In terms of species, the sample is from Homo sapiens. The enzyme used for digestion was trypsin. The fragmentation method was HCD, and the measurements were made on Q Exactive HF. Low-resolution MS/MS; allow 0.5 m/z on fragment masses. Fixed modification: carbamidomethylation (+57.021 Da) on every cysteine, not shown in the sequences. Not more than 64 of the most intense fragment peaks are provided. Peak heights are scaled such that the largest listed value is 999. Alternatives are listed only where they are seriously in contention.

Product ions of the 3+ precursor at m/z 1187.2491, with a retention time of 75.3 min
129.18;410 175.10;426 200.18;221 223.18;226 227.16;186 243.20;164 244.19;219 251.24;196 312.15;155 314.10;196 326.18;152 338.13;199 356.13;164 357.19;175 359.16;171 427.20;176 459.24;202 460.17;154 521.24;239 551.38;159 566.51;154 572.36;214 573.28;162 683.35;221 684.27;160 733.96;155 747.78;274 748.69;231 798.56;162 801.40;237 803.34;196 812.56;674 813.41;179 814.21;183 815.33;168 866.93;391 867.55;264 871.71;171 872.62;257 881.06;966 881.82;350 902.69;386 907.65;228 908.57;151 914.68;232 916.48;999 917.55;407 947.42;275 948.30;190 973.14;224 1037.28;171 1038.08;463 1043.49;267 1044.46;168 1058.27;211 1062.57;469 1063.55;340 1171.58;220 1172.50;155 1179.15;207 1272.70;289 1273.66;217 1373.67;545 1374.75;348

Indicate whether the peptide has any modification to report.
Nope.

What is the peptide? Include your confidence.
HLNRPTLDDSSEEEHAIEITTQEITQLFHR [confident]

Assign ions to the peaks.
m/z 175.10: y1
m/z 312.15: y2
m/z 459.24: y3
m/z 572.36: y4
m/z 801.40: y6
m/z 1043.49: y8
m/z 1171.58: y9
m/z 1272.70: y10
m/z 1373.67: y11
m/z 251.24: b2
m/z 521.24: b4
m/z 947.42: b8
m/z 1062.57: b9
m/z 747.78: b13 2+
m/z 812.56: b14 2+
m/z 881.06: b15 2+
m/z 916.48: b16 2+
m/z 973.14: b17 2+
m/z 223.18: a2
m/z 683.35: y5-NH3 or b12 2+
m/z 948.30: b8 13C
m/z 1063.55: b9 13C
m/z 1172.50: y9 13C
m/z 1273.66: y10 13C
m/z 1374.75: y11 13C

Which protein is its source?
Syntaxin-16 (STX16, O14662), residues 106 to 135.

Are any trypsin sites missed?
There are none.

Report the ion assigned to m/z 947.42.
The ion b8 gives the peak at m/z 947.42; it corresponds to the first 8 residues (HLNRPTLD), charge 1+.

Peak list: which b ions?
b2, b4, b8, b9, b13, b14, b15, b16 and b17.